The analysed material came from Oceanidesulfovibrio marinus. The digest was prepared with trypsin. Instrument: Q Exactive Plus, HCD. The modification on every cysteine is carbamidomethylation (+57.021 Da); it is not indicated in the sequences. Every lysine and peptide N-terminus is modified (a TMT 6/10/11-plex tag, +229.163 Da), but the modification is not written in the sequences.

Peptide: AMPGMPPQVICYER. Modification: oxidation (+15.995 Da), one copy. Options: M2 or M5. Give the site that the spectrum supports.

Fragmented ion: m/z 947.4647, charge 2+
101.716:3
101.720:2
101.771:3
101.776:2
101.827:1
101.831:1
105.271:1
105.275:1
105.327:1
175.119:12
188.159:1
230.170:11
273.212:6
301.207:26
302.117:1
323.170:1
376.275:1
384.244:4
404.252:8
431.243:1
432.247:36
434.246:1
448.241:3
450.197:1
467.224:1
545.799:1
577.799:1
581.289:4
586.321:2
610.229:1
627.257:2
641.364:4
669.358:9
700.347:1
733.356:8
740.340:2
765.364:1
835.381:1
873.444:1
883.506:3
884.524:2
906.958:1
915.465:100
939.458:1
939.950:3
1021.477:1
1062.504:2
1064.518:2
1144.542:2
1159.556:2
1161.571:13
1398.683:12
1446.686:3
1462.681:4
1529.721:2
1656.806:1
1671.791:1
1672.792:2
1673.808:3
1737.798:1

Modification at M5 explains b2 at 432.247, b4 at 586.321 and y12 at 1462.681; modification at M2 does not. M5 is the site: AMPGM[+15.9949]PPQVICYER.

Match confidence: very strong, 99%
Fragment assignments: {"precursor-CH4SO 2+": 915.47, "b2": 432.25, "b1": 301.21, "y9": 1161.57, "y12-CH4SO": 1398.68, "y1": 175.12, "tag ion": 230.17, "b5-CH4SO": 669.36, "a2": 404.25, "b5": 733.36, "a1": 273.21, "y12": 1462.68, "y9 2+": 581.29, "y13-CH4SO": 1529.72, "b4": 586.32, "y4": 627.26, "y5": 740.34, "y8": 1064.52, "y9-NH3": 1144.54, "internal PPQ": 323.17, "y4-NH3": 610.23, "y3-NH3": 450.20, "internal PGM[+15.9949]": 302.12, "y3": 467.22}